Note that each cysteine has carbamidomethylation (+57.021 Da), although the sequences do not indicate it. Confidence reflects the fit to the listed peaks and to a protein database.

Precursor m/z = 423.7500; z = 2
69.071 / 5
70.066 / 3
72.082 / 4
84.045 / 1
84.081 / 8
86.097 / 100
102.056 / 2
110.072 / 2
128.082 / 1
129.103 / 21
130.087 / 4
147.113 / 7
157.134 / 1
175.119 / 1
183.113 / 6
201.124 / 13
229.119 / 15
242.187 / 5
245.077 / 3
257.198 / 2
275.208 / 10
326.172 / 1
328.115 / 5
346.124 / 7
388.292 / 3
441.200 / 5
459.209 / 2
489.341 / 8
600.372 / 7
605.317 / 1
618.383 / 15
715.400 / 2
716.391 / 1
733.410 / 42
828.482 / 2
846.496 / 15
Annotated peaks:
- 147.113: y1
- 275.208: y2
- 388.292: y3
- 489.341: y4
- 618.383: y5
- 733.410: y6
- 229.119: b2
- 459.209: b4
- 129.103: y1-H2O
- 130.087: y1-NH3
- 257.198: y2-H2O
- 600.372: y5-H2O
- 715.400: y6-H2O
- 716.391: y6-NH3
- 441.200: b4-H2O
- 201.124: a2
- 846.496: parent
- 242.187: int. LK
- 245.077: int. DE
- 328.115: int. DET-H2O
- 346.124: int. DET
- 84.045: imm. E-H2O
- 84.081: imm. K-NH3
- 86.097: imm. L/I
- 102.056: imm. E
Peptide call: IDETLKK, probability 99%
Chemical formula: C37H67N9O13
Precursor mass error: -0.5 ppm
Matched intensity: 92%
Neutral mass: 845.485 Da

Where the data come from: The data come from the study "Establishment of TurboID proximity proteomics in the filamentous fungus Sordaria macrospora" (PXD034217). Material from Sordaria macrospora was analysed. The sample: material: mycelium; medium: Sordaria Westergaard's medium with 50 nM biotin and 40 mg/L arginine; time: 4 days growth; treatment: biotin boost 10 µM, 30 min; extract: biotin affinity purification (Strep-Tactin). The proteins had been digested by trypsin. Spectra from Q Exactive HF. Charge deconvolution was applied to those fragments whose charge was readable.